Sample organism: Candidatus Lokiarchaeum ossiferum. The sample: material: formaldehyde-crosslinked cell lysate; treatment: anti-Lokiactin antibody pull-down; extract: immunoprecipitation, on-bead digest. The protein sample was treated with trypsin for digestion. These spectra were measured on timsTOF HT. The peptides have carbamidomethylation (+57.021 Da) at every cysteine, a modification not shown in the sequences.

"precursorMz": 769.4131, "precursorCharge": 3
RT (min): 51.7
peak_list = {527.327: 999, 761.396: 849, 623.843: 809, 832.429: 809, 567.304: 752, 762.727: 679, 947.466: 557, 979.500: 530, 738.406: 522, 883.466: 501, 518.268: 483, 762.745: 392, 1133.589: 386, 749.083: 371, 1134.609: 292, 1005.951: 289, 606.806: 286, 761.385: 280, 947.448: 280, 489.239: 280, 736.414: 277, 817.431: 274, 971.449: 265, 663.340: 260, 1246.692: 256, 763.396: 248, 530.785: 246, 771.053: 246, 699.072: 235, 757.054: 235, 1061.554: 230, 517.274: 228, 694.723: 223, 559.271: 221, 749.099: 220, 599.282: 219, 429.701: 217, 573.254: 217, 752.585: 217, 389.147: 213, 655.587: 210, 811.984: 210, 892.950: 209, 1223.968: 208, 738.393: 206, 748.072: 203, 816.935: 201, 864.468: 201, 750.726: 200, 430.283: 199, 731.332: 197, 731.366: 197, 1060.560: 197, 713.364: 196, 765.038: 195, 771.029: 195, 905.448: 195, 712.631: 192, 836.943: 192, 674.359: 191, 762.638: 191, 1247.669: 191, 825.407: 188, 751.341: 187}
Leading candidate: GITNLHVPSDVIIDASM(+15.99)PAAIR
Conf.: good, 90%
PTMs: oxidation on M17 | Theoretical neutral mass: 2305.2100 Da | Matched intensity: 39% | Cleavages seen: 8 of 21 | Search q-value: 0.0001 | From protein: Isocitrate dehydrogenase (NADP(+)) (NEF87_000071, A0ABY6HMJ4) | Residues the ladder does not order: G1-V11, A19-R22
Assignments:
- 430.283: y4+
- 527.327: y5+
- 530.785: y10++
- 567.304: b11++
- 623.843: b12++
- 674.359: y6+
- 761.396: y7+
- 763.396: precursor-H2O+++
- 816.935: b16++
- 817.431: b16++ isotope
- 832.429: y8+
- 883.466: y9-CH4SO+
- 947.466: y9+
- 1060.560: y10+
- 1061.554: y10+ isotope
- 1133.589: b11+
- 1246.692: b12+